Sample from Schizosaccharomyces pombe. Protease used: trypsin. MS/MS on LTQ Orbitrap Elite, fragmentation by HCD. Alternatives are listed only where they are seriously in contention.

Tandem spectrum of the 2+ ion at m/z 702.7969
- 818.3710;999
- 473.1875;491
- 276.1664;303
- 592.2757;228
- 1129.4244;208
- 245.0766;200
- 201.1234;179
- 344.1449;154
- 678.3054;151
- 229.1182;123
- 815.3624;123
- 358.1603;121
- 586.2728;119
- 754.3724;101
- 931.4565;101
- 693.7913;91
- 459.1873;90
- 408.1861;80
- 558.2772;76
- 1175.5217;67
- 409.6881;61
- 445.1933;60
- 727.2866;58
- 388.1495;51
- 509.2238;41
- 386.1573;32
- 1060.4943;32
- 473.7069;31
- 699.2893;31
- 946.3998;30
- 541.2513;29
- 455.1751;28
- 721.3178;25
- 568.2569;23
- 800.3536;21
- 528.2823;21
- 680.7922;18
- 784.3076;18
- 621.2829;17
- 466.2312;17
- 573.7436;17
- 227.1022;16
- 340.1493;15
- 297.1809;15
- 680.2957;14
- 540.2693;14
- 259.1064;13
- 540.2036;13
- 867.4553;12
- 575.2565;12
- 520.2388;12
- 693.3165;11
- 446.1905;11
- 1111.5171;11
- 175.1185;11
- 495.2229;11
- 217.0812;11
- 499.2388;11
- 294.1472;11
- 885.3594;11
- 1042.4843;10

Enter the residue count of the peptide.
It has 12 residues.

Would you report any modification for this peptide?
Yes, this peptide has cyclisation to pyroglutamate on the N-terminus.

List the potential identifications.
- [Gln->pyro-Glu]-QFEAMHGTEDTR (0.99)

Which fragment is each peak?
{"y1": 175.12, "b2": 259.11, "y2": 276.17, "b3": 388.15, "y7²⁺": 408.19, "b4": 459.19, "y8²⁺": 473.71, "y9²⁺": 509.22, "y4": 520.24, "y10²⁺": 573.74, "y5": 621.28, "y6": 678.31, "parent-H2O²⁺": 693.79, "a6": 699.29, "b6": 727.29, "b7": 784.31, "y7": 815.36, "b8": 885.36, "y8": 946.40, "b10": 1129.42}
Further peaks fit a co-eluting peptide: DIDELPEPSNM[Oxidation]K [z=2] - b2 229.12, y2 294.15, b3 344.14, b4 473.19, y4 495.22, b5 586.27, y5 592.28, y6 721.32, y7 818.37, y8 931.46, y9 1060.49, y10 1175.52